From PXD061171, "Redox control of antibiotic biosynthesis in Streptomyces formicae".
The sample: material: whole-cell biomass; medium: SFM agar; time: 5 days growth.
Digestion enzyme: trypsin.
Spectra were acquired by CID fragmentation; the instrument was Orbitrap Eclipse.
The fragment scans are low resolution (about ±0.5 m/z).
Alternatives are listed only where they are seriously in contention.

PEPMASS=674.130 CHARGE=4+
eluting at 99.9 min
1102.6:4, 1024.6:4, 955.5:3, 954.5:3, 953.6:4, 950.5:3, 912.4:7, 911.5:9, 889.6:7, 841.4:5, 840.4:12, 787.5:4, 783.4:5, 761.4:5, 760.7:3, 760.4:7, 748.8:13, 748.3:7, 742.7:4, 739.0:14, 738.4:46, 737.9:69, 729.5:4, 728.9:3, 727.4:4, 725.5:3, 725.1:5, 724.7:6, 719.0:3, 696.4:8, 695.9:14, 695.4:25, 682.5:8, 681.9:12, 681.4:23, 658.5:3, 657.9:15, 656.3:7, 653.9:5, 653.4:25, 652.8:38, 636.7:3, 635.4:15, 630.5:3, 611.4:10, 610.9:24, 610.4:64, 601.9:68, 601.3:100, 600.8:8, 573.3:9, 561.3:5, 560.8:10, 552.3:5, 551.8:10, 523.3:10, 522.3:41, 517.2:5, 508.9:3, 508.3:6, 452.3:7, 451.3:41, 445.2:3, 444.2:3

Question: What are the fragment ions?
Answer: 451.3 = y1+ +K(+304.21); 522.3 = y2+ +A; 635.4 = y3+ +L; 950.5 = y6+ +DSL; 652.8 = y9++ +PAW; 681.4 = y10++ +G; 737.9 = y11++ +I; 787.5 = y12++ +V; 760.4 = b5+; 889.6 = b6+ +E; 560.8 = b9++ +SGS; 610.4 = b10++ +V; 695.4 = b12++ +IG; 1102.6 = b9-H2O+; 601.3 = b10-H2O++; 657.9 = b11-H2O++; 452.3 = y1+ M+1; 523.3 = y2+ M+1

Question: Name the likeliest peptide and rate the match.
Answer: (+304.21)-LDAGVESGSVIGPAWDSLLAK(+304.21)
Match confidence: secure

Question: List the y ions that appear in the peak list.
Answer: y1, y2, y3, y6, y9, y10, y11 and y12.